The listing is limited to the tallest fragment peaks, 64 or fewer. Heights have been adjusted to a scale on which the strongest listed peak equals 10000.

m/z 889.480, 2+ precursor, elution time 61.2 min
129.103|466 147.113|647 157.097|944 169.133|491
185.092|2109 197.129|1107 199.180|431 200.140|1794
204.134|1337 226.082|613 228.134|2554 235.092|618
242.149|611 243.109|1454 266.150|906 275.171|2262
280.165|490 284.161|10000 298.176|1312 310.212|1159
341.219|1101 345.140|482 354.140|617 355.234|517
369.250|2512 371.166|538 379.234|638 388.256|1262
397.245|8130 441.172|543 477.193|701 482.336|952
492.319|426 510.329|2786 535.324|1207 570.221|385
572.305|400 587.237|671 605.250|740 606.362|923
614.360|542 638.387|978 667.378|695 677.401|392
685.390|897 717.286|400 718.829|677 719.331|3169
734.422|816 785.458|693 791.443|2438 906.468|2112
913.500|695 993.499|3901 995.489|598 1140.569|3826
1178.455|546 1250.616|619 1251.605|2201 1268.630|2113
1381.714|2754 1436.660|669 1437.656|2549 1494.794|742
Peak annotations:
ion	m/z
y1-H2O	129.10
y1	147.11
a2	157.10
int(PV-CO)	169.13
b2	185.09
int(PV)	197.13
y2	204.13
int(IQ)	242.15
b3-H2O	266.15
y3	275.17
b3	284.16
int(PVI)	310.21
int(IIQ)	355.23
a4	369.25
b4-H2O	379.23
y4	388.26
b4	397.25
a5	482.34
b5-H2O	492.32
b5	510.33
y5	535.32
y6	606.36
b6	638.39
y7	677.40
y8	734.42
b7	785.46
y9	791.44
y10	906.47
y11	993.50
y12	1140.57
y13-H2O	1250.62
y13-NH3	1251.61
y13	1268.63
y14	1381.71
y15	1494.79
First choice: SPVIIQFSN[+0.9840]GGAAFIAGK 99%
PTMs: deamidation on N9 | Explained intensity: 71% | Bonds covered: 16 of 17 | Taxon: Photorhabdus laumondii

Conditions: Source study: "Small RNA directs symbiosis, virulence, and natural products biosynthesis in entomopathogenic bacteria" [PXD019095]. The sample was sourced from Photorhabdus laumondii. The digest was prepared with trypsin. Run on Q Exactive.